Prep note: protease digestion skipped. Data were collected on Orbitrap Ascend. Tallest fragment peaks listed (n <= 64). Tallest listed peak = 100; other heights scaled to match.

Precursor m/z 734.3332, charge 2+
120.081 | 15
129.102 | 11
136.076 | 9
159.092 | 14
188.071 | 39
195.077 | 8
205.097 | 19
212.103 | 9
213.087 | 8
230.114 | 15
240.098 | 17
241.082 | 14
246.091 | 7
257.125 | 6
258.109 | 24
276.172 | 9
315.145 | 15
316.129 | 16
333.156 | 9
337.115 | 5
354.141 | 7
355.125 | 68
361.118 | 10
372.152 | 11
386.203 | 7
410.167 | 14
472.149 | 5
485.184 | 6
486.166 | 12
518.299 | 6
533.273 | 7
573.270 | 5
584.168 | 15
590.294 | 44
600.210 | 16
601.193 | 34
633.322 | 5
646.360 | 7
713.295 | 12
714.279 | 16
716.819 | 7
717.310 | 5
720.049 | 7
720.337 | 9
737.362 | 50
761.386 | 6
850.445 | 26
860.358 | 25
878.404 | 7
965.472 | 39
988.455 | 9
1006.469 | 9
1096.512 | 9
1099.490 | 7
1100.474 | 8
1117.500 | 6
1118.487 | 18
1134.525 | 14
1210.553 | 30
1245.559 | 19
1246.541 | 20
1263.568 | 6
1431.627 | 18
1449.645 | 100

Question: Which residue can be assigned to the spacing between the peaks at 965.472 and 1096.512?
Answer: The residue mass of methionine (M) is 131.040, which matches the gap of 131.040.

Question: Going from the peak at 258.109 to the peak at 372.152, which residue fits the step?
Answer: Observed difference: 114.043. Matching residue: asparagine (N). Residue mass: 114.043.

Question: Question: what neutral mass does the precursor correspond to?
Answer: 1466.652 Da [(m/z − 1.00728) × 2].

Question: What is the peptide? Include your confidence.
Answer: QENMDLFKEQW
Assignment confidence: 99%
Competing matches: n/a

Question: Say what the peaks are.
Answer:
205.097  y1
333.156  y2
590.294  y4
737.362  y5
850.445  y6
965.472  y7
1096.512  y8
1210.553  y9
258.109  b2
372.152  b3
1006.469  b8
1263.568  b10
315.145  y2-H2O
316.129  y2-NH3
573.270  y4-NH3
720.337  y5-NH3
240.098  b2-H2O
241.082  b2-NH3
354.141  b3-H2O
355.125  b3-NH3
485.184  b4-H2O
486.166  b4-NH3
600.210  b5-H2O
601.193  b5-NH3
713.295  b6-H2O
714.279  b6-NH3
860.358  b7-H2O
988.455  b8-H2O
1117.500  b9-H2O
1118.487  b9-NH3
1245.559  b10-H2O
1246.541  b10-NH3
230.114  a2
246.091  int. NM
276.172  int. FK
361.118  int. NMD
386.203  int. KEQ
518.299  int. LFKE
533.273  int. FKEQ
120.081  F immonium
159.092  W immonium

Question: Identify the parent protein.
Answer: Catenin alpha-1 (CTNNA1, P35221), residues 481 to 491.

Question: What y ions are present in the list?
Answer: y1, y2, y4, y5, y6, y7, y8 and y9.

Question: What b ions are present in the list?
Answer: b2, b3, b8 and b10.

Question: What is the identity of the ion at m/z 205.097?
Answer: The identity of the m/z 205.097 peak is y1: the last residue (W), charge 1+.